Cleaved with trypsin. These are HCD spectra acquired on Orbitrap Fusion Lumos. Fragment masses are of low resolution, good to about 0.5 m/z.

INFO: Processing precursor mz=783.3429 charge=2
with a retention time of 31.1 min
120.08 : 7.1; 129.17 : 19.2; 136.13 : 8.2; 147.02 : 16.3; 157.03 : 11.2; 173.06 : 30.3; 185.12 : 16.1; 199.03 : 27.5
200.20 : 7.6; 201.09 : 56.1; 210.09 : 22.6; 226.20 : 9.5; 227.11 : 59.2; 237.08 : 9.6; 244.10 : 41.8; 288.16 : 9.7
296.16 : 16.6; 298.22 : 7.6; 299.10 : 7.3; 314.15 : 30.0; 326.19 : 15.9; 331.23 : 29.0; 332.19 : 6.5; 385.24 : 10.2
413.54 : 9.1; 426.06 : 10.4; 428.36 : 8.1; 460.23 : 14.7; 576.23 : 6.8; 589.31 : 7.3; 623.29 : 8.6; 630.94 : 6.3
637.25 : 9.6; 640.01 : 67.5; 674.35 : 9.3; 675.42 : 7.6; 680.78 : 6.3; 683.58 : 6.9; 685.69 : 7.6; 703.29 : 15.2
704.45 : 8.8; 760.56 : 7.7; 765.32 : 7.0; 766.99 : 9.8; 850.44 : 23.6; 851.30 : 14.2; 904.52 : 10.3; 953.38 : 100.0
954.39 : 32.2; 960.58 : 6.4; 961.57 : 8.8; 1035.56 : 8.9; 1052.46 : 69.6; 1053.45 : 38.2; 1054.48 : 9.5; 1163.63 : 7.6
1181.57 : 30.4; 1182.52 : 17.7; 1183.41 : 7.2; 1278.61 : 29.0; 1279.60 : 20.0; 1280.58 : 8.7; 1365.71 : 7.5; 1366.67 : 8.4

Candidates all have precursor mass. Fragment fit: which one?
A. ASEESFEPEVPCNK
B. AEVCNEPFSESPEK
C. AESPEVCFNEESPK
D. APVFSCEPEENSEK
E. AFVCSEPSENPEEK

Answer: C
How many b and y ions does each candidate match? 5 for A, 7 for B, 18 for C, 4 for D and 3 for E.

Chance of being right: 0.99
Assigned peaks: 120.08 [F immonium], 129.17 [y1-H2O], 147.02 [y1], 173.06 [a2], 201.09 [b2], 226.20 [y2-H2O], 227.11 [y2-NH3], 244.10 [y2], 288.16 [b3], 314.15 [y3-NH3], 331.23 [y3], 385.24 [b4], 460.23 [y4], 589.31 [y5], 630.94 [y11-H2O++], 640.01 [y11++], 674.35 [y12-H2O++], 683.58 [y12++], 703.29 [y6], 704.45 [y6 iso1], 850.44 [y7], 851.30 [y7 iso1], 953.38 [y8], 954.39 [y8 iso1], 1052.46 [y9], 1053.45 [y9 iso1], 1163.63 [y10-H2O], 1181.57 [y10], 1182.52 [y10 iso1], 1278.61 [y11], 1279.60 [y11 iso1], 1365.71 [y12]